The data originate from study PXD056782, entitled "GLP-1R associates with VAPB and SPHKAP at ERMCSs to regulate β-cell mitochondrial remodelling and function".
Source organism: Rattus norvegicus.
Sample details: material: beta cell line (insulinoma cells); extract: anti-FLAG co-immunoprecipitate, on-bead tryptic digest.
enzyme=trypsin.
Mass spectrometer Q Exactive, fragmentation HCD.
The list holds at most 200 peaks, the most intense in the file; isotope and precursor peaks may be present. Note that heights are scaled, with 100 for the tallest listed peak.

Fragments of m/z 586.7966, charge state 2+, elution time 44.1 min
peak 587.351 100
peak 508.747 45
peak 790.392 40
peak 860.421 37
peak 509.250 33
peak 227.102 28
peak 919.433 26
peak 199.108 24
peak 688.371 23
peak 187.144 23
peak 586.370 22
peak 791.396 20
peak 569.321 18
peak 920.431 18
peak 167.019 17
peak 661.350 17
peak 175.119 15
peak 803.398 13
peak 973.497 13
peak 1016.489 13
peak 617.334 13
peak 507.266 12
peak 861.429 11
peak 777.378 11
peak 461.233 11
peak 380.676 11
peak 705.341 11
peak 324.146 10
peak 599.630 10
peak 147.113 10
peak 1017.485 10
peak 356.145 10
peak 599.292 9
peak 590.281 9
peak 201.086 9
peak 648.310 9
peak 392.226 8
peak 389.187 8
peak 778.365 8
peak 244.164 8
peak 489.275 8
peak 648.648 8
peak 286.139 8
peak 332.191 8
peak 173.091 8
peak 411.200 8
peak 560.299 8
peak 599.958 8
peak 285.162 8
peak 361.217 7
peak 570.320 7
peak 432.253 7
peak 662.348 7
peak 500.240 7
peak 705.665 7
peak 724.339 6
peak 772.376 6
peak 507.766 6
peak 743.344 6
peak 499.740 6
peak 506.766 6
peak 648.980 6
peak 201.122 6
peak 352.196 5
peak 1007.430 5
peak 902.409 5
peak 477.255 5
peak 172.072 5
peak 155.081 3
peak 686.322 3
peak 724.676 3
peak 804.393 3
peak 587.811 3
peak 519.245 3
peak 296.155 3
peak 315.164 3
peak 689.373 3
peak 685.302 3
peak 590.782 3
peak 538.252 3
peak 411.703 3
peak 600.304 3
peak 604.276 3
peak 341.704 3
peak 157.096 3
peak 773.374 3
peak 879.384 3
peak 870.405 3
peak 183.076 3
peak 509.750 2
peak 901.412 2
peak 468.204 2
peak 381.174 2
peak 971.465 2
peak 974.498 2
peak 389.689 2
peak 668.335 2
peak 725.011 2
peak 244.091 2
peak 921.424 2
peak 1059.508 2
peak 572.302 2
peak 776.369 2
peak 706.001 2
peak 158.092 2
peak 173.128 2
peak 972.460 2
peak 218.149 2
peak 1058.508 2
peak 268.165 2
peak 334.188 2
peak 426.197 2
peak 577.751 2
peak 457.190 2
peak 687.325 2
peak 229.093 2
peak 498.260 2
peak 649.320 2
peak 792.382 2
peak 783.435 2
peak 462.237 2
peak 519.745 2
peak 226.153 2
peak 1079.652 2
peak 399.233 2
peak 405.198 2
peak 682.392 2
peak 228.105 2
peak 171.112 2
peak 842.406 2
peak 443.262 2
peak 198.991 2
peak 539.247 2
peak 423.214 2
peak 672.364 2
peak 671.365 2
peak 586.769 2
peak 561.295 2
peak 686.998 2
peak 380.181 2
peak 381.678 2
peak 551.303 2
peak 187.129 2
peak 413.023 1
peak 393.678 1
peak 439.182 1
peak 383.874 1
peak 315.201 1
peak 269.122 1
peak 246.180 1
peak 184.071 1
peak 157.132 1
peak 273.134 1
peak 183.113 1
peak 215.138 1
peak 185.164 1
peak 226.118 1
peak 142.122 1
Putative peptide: GVPEETVENAK
Est. probability: 90%
Calculated mass: 1171.5721 Da; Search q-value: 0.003; Source protein: ATP-dependent RNA helicase (Ddx18, Q5XHY0); Residues: 72-82; Taxon: Rattus norvegicus; Precursor neutral mass: 1171.579 Da; Order not shown by the fragments: G1-V2
Assigned peaks:
y1: 147.113
b2: 157.096
y2-NH3: 201.122
y2: 218.149
a3: 226.153
y3-NH3: 315.164
y3: 332.191
PEE internal: 356.145
PEET internal: 457.190
y4: 461.233
y4 isotope: 462.237
y9-H2O^2+: 499.740
y9-H2O^2+ isotope: 500.240
y9^2+: 508.747
y9^2+ isotope: 509.250
y9^2+ 2nd isotope: 509.750
y5: 560.299
y6: 661.350
y6 isotope: 662.348
PEETVE internal: 685.302
y7-H2O: 772.376
y7-H2O isotope: 773.374
y7: 790.392
y7 isotope: 791.396
y8-NH3: 902.409
y8: 919.433
y8 isotope: 920.431
y9: 1016.489
y9 isotope: 1017.485